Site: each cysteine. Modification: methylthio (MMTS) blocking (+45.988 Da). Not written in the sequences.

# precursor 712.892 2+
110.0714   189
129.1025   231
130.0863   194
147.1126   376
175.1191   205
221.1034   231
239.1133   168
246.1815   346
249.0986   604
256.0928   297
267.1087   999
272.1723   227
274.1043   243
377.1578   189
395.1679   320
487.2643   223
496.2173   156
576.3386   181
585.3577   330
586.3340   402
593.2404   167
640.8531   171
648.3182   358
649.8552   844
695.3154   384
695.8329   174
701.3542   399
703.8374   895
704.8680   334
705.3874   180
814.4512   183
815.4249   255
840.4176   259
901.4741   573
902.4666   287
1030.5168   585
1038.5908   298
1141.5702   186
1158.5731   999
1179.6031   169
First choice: DSALSTHKPIEVK, 0.90
PTMs: none
Theoretical neutral mass: 1423.7671 Da
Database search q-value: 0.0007
Organism: Rattus norvegicus
Neutral mass: 1423.769 Da
Order taken from the database: D1-A3, S5-K8, P9-E11
Assigned peaks:
- 110.0714: H immonium
- 129.1025: y1-H2O
- 130.0863: y1-NH3
- 147.1126: y1
- 246.1815: y2
- 256.0928: b3-H2O
- 274.1043: b3
- 576.3386: y10++
- 585.3577: y5
- 840.4176: b8
- 1038.5908: y9
- 1179.6031: b11

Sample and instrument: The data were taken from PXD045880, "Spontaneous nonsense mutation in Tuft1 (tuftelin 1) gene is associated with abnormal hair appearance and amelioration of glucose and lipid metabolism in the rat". Species of origin: Rattus norvegicus. Recorded for this sample: strain: BXH6 recombinant inbred; material: liver; genotype: Tuft1 nonsense mutant. Protein cleavage by trypsin. Instrument: Orbitrap Exploris 480; fragmentation: HCD.